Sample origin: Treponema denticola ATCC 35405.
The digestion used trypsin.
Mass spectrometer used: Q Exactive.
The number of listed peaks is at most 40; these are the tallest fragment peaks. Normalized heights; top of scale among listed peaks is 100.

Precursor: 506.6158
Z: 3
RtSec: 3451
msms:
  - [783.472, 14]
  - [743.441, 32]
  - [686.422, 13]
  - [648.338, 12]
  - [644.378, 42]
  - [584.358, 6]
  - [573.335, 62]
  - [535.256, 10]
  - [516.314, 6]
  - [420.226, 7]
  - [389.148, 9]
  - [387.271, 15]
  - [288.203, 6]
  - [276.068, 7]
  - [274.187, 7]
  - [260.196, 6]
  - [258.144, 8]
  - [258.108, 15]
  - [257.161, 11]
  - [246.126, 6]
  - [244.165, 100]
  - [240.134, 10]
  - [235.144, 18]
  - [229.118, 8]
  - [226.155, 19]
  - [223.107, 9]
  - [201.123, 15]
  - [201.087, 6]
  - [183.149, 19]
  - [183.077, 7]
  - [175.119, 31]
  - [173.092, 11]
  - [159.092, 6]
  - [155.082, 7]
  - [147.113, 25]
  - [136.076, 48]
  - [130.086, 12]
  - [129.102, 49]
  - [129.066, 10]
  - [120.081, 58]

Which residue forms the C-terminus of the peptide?
The residue is arginine (R).

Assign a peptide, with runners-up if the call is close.
EKEQFIVAGEIVR
Conf.: almost certain, 98%
Lower-ranked matches: none

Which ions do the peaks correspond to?
- F immonium, 120.081
- y1, 175.119
- b2-H2O, 240.134
- y2-NH3, 257.161
- internal-AGE, 258.108
- b2, 258.144
- y2, 274.187
- y3, 387.271
- y4, 516.314
- y5, 573.335
- y6, 644.378
- y7, 743.441

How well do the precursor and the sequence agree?
Calculated m/z 506.6156 implies an error of +0.4 ppm.